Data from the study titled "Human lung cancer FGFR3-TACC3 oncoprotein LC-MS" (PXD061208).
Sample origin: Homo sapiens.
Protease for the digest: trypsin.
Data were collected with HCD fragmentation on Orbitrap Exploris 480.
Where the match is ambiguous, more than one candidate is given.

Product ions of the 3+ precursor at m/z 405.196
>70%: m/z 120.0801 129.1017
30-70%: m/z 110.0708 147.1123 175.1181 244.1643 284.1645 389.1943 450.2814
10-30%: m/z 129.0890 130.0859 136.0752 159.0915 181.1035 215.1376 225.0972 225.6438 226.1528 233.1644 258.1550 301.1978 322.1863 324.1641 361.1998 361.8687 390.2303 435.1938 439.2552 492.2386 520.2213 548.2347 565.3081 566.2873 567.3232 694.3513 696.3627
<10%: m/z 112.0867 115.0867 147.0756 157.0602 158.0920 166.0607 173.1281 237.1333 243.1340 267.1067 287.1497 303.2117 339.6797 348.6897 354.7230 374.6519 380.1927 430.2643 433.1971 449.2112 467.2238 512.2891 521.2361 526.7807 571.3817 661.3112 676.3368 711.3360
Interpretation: RTMMEDFRK
Conf.: 0.99
Modifications: none; Calculated mass: 1212.5743 Da; Protein match: Eukaryotic translation initiation factor 3 subunit B (EIF3B, P55884); Organism: Homo sapiens
Explained peaks:
* 129.1017 = y(1)-H2O
* 120.0801 = Imm-F
* 389.1943 = b(3)
* 147.1123 = y(1)
* 450.2814 = y(3)
* 130.0859 = y(1)-NH3
* 361.1998 = a(3)
* 565.3081 = y(4)
* 694.3513 = y(5)
* 258.1550 = b(2)
* 225.6438 = y(3)^2
* 112.0867 = Imm-R-NH3
* 676.3368 = y(5)-H2O
* 303.2117 = y(2)